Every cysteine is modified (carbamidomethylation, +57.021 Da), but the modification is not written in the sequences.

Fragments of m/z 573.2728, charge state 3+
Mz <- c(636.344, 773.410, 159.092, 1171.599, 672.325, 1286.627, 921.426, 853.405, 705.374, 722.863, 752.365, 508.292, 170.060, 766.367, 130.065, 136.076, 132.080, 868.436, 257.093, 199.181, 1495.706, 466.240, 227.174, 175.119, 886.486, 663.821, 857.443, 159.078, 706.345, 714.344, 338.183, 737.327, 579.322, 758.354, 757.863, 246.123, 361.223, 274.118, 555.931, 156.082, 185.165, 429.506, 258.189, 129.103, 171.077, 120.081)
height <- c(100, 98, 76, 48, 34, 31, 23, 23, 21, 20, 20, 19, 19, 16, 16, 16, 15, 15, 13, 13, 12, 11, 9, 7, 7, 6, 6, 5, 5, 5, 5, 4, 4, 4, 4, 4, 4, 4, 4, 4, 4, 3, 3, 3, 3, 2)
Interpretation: WSTGN[Deamidated]GNNLHGIQYR (0.90)
Mods: deamidation on N5; Monoisotopic mass: 1716.7968 Da; Explained intensity: 65%
Annotated peaks:
175.119  y1 +R
338.183  y2 +Y
466.240  y3 +Q
579.322  y4 +I
636.344  y5 +G
773.410  y6 +H
886.486  y7 +L
1171.599  y10 +GNN
1286.627  y11 +N[Deamidated]
672.325  y12(2+) +G
722.863  y13(2+) +T
766.367  y14(2+) +S
274.118  b2 +WS
663.821  y12-NH3(2+)
714.344  y13-NH3(2+)
757.863  y14-NH3(2+)
246.123  a2
159.078  int. TG
136.076  Imm-Y
159.092  Imm-W

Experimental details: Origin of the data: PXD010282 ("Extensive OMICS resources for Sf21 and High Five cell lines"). Species in the dataset: Spodoptera frugiperda and Trichoplusia ni. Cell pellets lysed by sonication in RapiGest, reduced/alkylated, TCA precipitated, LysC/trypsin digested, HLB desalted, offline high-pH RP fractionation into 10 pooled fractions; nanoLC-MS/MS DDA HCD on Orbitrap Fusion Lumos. Digestion enzyme: trypsin. The software merged each recognised isotope cluster into one peak at charge 1.